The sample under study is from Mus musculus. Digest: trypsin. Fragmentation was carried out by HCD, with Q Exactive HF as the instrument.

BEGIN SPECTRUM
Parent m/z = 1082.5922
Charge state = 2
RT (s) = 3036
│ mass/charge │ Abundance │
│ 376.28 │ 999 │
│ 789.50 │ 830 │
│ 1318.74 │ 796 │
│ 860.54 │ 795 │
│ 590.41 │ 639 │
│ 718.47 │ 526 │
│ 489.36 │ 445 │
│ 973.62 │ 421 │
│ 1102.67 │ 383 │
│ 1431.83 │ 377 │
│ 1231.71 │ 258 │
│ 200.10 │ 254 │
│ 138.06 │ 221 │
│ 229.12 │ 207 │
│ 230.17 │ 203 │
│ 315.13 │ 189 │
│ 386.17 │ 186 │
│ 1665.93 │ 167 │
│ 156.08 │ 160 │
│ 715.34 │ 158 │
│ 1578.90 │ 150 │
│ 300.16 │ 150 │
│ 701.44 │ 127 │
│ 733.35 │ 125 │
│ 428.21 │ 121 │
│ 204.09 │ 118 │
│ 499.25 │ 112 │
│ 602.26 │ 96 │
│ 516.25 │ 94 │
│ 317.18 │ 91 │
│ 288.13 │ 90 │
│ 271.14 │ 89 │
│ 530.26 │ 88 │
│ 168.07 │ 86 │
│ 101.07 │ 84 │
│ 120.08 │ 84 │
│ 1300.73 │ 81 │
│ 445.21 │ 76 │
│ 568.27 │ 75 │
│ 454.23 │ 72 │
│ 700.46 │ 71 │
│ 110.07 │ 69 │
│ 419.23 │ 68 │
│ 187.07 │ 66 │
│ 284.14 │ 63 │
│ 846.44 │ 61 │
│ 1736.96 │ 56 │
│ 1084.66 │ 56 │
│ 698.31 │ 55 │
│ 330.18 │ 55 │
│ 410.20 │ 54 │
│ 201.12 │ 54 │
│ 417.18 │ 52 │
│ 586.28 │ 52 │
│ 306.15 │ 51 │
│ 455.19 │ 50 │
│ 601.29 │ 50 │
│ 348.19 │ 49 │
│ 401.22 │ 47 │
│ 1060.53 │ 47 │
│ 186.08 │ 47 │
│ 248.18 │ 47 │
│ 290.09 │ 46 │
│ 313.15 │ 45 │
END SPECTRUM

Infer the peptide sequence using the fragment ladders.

Precursor neutral mass is 2163.170 Da (m/z 1082.5922, charge state 2+).

In the y series, reading runs from the C-terminus and begins at water plus a proton (19.018):
y1 376.28: +357.26 = K(+229.16)
y2 489.36: +113.08 = L/I
y3 590.41: +101.05 = T
y4 718.47: +128.06 = Q
y5 789.50: +71.03 = A
y6 860.54: +71.04 = A
y7 973.62: +113.08 = L/I
y8 1102.67: +129.05 = E
y9 1231.71: +129.04 = E
y10 1318.74: +87.03 = S
y11 1431.83: +113.09 = L/I
y12 1578.90: +147.07 = F
y13 1665.93: +87.03 = S
y14 1736.96: +71.03 = A
Going from the last y ion to the whole peptide (MH+): 427.22 = a stretch that the mass alone does not identify

b series from the N-terminal end, starting value H+ (1.007):
b2 229.12: +228.11 = a gap that may be D + L/I, or E + V, or M + P (this step gives no order)
b3 300.16: +71.04 = A
b4 428.21: +128.05 = Q
b5 499.25: +71.04 = A
b6 586.28: +87.03 = S
b7 733.35: +147.07 = F
b8 846.44: +113.09 = L/I

Putting the steps together: <228.11>AQASFLSEELAAQTLK(tmt). This is not a full sequence. Mass does not tell L from I, so L stands for either.

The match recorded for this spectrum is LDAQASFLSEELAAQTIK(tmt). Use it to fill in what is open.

228.11 Da is LD, whose residues add up to 228.111.
Total: 2163.163 Da calculated, 2163.170 Da from the precursor.

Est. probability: 0.99
Ion assignments:
101.07: Imm-Q
120.08: Imm-F
187.07: internal DA
200.10: internal AQ
201.12: a2
229.12: b2
230.17: whole tag
271.14: internal AQA
288.13: internal ASF-H2O
300.16: b3
306.15: internal ASF
315.13: internal DAQ
330.18: internal SFL-H2O
348.19: internal SFL
376.28: y1
386.17: internal DAQA
410.20: b4-H2O
419.23: internal ASFL
428.21: b4
489.36: y2
499.25: b5
568.27: b6-H2O
586.28: b6
590.41: y3
700.46: y4-H2O
701.44: y4-NH3
715.34: b7-H2O
718.47: y4
733.35: b7
789.50: y5
846.44: b8
860.54: y6
973.62: y7
1084.66: y8-H2O
1102.67: y8
1231.71: y9
1300.73: y10-H2O
1318.74: y10
1431.83: y11
1578.90: y12
1665.93: y13
1736.96: y14